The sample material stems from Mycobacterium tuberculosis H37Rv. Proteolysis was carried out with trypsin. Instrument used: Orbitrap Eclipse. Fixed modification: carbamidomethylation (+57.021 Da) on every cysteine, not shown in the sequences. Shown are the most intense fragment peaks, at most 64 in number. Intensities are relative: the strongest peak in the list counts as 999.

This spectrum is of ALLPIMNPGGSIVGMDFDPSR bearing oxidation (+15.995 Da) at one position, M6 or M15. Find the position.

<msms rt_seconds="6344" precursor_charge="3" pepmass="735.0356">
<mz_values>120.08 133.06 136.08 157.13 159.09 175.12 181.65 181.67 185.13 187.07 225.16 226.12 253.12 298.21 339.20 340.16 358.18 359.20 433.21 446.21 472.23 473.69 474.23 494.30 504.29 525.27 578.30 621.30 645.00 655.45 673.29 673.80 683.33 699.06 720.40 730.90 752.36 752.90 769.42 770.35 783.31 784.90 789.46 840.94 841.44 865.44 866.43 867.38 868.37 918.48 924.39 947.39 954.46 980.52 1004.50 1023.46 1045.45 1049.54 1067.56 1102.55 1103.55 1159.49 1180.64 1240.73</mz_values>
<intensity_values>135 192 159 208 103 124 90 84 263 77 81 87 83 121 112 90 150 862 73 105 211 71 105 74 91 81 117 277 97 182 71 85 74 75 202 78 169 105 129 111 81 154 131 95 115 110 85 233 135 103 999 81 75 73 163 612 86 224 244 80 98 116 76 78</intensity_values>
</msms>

Placement on M6 fits y8 at 924.39, y9 at 1023.46 and b11 at 1067.56; placement on M15 does not. M6 bears the modification, and the peptide is ALLPIM[Oxidation]NPGGSIVGMDFDPSR.

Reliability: 99%
Fragment assignments: 120.08: imm(F) | 157.13: a2 | 175.12: y1 | 185.13: b2 | 298.21: b3 | 358.18: int. PIM[Oxidation] | 359.20: y3 | 472.23: int. PIM[Oxidation]N | 474.23: y4 | 621.30: y5 | 769.42: b7 | 867.38: y7 | 924.39: y8 | 980.52: b10 | 1023.46: y9 | 1049.54: b11-H2O | 1067.56: b11 | 1180.64: b12